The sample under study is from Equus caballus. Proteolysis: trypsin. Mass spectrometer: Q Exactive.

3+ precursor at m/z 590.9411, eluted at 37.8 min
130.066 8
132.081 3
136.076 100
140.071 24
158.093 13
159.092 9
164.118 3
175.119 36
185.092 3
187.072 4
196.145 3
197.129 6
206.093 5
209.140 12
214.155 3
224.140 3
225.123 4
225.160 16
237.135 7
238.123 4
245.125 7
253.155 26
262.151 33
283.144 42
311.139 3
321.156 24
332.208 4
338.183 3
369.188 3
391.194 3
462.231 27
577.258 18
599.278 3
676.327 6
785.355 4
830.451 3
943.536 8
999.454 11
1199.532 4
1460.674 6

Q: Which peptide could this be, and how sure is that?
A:
- YFPDRETWVDAESR, almost certain, 99%

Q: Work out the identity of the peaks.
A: imm Y 136.076; y1-17 158.093; imm W 159.092; y1 175.119; internal-DA 187.072; y2-17 245.125; y2 262.151; a2 283.144; b2 311.139; internal-PDR 369.188; y3 391.194; y4 462.231; y5 577.258; internal-PDRET 599.278; y6 676.327; internal-PDRETW 785.355; y12 1460.674

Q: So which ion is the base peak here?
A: You are looking at imm Y at m/z 136.076, which corresponds to the immonium ion of tyrosine.

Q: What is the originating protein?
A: Aggrecan core protein (ACAN, F7C3C6), residues 2469 to 2482; the same sequence is also encoded elsewhere (other genes: 1).